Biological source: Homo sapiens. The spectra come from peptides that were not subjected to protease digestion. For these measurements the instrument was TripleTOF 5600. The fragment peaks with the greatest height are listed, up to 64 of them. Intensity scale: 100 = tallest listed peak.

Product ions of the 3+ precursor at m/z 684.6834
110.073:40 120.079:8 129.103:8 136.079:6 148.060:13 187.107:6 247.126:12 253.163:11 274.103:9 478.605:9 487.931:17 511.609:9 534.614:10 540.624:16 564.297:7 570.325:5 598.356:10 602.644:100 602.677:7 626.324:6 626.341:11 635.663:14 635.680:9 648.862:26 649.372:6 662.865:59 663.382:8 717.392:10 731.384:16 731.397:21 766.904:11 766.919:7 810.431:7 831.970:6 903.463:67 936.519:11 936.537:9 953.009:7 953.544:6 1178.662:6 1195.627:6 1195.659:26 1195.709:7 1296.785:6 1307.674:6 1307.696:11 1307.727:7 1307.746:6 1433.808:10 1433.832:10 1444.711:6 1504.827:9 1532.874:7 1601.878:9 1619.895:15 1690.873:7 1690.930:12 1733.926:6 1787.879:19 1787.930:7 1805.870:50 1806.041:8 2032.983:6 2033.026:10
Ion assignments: 148.06 (y1+ +E), 247.13 (y2+ +V), 570.33 (b4+), 953.54 (b7+ +IRN), 1195.66 (b9+ +IE), 598.36 (b9++), 662.87 (b10++ +E), 731.38 (b11++ +H), 766.90 (b12++ +A), 1619.90 (b13+ +S), 810.43 (b13++), 1690.87 (b14+ +A), 1805.87 (b15+ +D), 903.46 (b15++), 953.01 (b16++ +V), 253.16 (b2-NH3+), 936.52 (b7-NH3+), 1178.66 (b9-NH3+), 1307.70 (b10-NH3+), 1444.71 (b11-NH3+), 1601.88 (b13-H2O+), 1787.88 (b15-H2O+), 274.10 (internal-SAD), 110.07 (H immonium)
Sequence: IRNWIRNIEEHASADVE, 0.99
Mods: none; Mass error: +4.8 ppm; Matched intensity: 49%; Bonds covered: 10 of 16; Observed mass: 2051.028 Da; Residues the ladder does not order: I1-W4, I5-N7, I8-E9